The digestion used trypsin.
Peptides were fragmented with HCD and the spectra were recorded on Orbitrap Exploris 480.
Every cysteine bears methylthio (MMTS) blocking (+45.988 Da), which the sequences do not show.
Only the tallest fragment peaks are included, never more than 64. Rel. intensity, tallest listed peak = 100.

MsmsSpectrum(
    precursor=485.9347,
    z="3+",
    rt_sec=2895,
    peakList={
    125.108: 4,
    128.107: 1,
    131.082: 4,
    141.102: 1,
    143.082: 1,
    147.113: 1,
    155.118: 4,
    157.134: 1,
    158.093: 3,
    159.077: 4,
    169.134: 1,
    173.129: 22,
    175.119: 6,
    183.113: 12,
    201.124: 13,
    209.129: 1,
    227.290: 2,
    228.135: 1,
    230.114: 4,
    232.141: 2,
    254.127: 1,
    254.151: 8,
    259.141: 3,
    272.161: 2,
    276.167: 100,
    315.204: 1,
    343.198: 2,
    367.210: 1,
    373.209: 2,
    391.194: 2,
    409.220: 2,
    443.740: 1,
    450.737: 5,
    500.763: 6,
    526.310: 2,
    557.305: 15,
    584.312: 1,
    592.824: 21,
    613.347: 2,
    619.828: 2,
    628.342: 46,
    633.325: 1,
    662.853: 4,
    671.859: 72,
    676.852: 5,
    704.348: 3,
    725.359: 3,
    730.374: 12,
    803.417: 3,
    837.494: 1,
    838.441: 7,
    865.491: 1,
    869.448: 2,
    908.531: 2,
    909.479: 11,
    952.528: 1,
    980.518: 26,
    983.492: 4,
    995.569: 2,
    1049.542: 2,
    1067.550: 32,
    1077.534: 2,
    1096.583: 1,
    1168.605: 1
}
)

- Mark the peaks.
  * 175.119 = y1 +R
* 276.167 = y2 +T
* 391.194 = y3 +D
* 633.325 = y5 +LE
* 730.374 = y6 +P
* 443.740 = y7 2+ +R
* 500.763 = y8 2+ +N
* 557.305 = y9 2+ +L
* 592.824 = y10 2+ +A
* 628.342 = y11 2+ +A
* 671.859 = y12 2+ +S
* 201.124 = b2 +LS
* 272.161 = b3 +A
* 343.198 = b4 +A
* 158.093 = y1-NH3
* 259.141 = y2-NH3
* 869.448 = y7-NH3
* 983.492 = y8-NH3
* 1096.583 = y9-NH3
* 584.312 = y10-NH3 2+
* 619.828 = y11-NH3 2+
* 662.853 = y12-H2O 2+
* 183.113 = b2-H2O
* 254.151 = b3-H2O
* 173.129 = a2
* 315.204 = a4
* 131.082 = int(SA-CO)
* 143.082 = int(AA)
* 159.077 = int(SA)
* 228.135 = int(LN)
* 230.114 = int(SAA)

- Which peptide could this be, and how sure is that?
  #1 LSAALNRPLEDTR (99%)

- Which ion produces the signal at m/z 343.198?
  Identity of m/z 343.198: b4 - the first 4 residues (LSAA), charge 1+.

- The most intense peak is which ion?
  m/z 276.167: y2, the last 2 residues (TR), charge 1+.

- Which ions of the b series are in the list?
  b2, b3 and b4.

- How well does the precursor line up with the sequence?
  Using the theoretical m/z of 485.9353, one obtains an error of -1.3 ppm.